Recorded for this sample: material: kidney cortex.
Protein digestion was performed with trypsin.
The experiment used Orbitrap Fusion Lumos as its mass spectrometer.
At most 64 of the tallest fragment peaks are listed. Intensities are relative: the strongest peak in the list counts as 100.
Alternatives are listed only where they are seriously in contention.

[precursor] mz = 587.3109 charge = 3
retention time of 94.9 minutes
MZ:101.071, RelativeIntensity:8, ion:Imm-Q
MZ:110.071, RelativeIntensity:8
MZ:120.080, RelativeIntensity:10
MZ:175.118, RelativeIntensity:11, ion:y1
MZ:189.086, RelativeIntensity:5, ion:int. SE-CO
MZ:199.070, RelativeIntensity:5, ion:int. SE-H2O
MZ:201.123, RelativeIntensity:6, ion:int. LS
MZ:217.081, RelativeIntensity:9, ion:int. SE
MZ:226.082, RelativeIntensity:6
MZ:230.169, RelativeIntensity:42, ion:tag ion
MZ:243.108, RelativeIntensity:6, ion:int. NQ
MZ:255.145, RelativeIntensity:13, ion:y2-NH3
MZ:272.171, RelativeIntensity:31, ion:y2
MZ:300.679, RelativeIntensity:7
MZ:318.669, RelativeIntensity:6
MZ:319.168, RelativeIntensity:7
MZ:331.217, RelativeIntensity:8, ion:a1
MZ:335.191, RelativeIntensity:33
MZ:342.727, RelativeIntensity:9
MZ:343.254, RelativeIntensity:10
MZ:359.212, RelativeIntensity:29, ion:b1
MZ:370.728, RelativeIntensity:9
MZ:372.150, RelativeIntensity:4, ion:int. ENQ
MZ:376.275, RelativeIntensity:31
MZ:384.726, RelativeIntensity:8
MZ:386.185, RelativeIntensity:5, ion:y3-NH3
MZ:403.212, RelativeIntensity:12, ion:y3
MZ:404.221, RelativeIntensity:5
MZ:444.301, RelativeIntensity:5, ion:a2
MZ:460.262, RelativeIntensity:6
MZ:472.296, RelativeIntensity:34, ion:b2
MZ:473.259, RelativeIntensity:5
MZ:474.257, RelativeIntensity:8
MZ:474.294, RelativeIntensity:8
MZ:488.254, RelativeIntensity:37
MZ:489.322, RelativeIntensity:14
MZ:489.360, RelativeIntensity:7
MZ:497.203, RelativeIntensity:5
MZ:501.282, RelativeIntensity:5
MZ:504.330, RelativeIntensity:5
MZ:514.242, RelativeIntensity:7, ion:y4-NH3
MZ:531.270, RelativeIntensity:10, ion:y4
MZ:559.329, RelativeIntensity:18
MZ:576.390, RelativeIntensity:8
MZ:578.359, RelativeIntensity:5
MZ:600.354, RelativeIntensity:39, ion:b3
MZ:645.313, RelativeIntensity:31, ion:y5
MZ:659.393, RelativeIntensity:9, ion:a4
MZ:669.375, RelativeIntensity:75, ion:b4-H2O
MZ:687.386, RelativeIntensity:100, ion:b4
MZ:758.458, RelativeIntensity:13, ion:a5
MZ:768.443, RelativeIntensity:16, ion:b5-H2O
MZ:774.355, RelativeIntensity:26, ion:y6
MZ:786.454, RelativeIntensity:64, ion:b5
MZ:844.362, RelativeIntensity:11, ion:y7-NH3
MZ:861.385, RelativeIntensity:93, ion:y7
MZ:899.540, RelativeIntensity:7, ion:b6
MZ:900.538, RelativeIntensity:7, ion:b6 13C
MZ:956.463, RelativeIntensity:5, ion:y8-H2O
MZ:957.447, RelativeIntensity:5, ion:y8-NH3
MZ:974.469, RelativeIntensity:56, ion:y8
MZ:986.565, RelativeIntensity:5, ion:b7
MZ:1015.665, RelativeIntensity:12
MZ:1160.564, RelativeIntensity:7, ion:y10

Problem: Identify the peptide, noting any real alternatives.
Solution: [TMT6plex]-EIQSVLSENQMPR
Confidence in the match: 0.99

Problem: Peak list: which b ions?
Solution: b1, b2, b3, b4, b5, b6 and b7.

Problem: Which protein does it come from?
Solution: Cytochrome P450 family 24 subfamily A member 1 (CYP24A1, A0ABI7WHY5), residues 355 to 367.